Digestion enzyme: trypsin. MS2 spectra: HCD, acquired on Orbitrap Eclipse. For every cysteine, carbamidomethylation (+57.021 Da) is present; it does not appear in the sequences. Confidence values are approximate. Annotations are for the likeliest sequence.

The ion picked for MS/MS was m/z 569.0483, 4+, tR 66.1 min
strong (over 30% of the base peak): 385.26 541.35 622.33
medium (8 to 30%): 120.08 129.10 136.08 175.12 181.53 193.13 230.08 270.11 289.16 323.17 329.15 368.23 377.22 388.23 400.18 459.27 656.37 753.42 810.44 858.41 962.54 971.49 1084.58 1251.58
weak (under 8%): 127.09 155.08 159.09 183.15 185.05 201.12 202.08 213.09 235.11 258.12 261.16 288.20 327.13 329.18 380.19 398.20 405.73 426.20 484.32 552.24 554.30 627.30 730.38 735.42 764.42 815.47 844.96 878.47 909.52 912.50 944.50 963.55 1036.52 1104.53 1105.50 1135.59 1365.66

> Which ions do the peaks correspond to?
- 175.12: y1 +R
- 288.20: y2 +L
- 385.26: y3 +P
- 193.13: y3++
- 484.32: y4 +V
- 541.35: y5 +G
- 656.37: y6 +D
- 753.42: y7 +P
- 377.22: y7++
- 810.44: y8 +G
- 405.73: y8++
- 909.52: y9 +V
- 230.08: b2 +ND
- 329.15: b3 +V
- 400.18: b4 +A
- 1251.58: b10
- 368.23: y3-NH3
- 735.42: y7-H2O
- 858.41: b15-NH3++
- 202.08: a2
- 127.09: internal GP-CO
- 155.08: internal GP
- 213.09: internal PD
- 261.16: internal FL
- 270.11: internal GPD
- 327.13: internal GPDG
- 120.08: immonium F
- 159.09: immonium W

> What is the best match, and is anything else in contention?
1) NDVAWNFEKFLVGPDGVPLR	99%

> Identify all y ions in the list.
y1, y2, y3, y4, y5, y6, y7, y8 and y9.

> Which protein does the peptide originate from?
Glutathione peroxidase 1 (GPX1, P07203), residues 158 to 177.